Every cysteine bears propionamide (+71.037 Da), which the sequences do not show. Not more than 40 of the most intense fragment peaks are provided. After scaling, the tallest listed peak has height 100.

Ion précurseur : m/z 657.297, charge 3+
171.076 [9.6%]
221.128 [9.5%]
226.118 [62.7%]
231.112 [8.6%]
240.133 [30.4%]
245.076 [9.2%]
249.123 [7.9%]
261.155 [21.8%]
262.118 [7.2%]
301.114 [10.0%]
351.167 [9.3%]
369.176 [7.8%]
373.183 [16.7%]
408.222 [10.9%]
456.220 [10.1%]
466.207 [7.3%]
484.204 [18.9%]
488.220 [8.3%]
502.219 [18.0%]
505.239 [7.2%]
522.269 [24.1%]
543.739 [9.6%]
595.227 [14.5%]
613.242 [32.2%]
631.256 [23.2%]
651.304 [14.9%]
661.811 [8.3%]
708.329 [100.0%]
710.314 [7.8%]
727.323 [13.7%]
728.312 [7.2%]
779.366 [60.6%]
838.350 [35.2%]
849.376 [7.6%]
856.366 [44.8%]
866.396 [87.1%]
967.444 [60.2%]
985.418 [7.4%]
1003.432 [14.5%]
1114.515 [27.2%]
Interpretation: KEEDEPQFTSAGENFNK, probability 95%
Mods: none; Chemical formula: C84H124N22O33; Theoretical neutral mass: 1968.8701 Da; Species: Bos taurus; Precursor neutral mass: 1968.869 Da; Cleavage: one end was not made by the enzyme
Peaks accounted for: 221.13 int. FT-CO | 226.12 int. PQ | 231.11 int. FT-H2O | 240.13 b2-H2O | 245.08 int. ED | 249.12 int. FT | 261.16 y2 | 262.12 int. NF | 301.11 int. GEN | 369.18 b3-H2O | 373.18 int. PQF | 408.22 y3 | 484.20 b4-H2O | 502.22 b4 | 505.24 y4-NH3 | 522.27 y4 | 543.74 b9-H2O²⁺ | 613.24 b5-H2O | 631.26 b5 | 651.30 y5 | 661.81 y12-NH3²⁺ | 708.33 y6 | 728.31 b6 | 779.37 y7 | 838.35 b7-H2O | 849.38 y8-NH3 | 856.37 b7 | 866.40 y8 | 967.44 y9 | 985.42 b8-H2O | 1003.43 b8 | 1114.52 y10

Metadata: Taxonomy: Bos taurus. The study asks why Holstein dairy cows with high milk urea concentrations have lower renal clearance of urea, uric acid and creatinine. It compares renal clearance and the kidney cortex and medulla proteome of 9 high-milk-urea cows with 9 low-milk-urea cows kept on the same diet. Experimental condition: strain: German Holstein; material: kidney cortex and medulla; medium: total mixed ration, 15% crude protein. Digestion was done with trypsin. The peptides were measured on Q Exactive HF.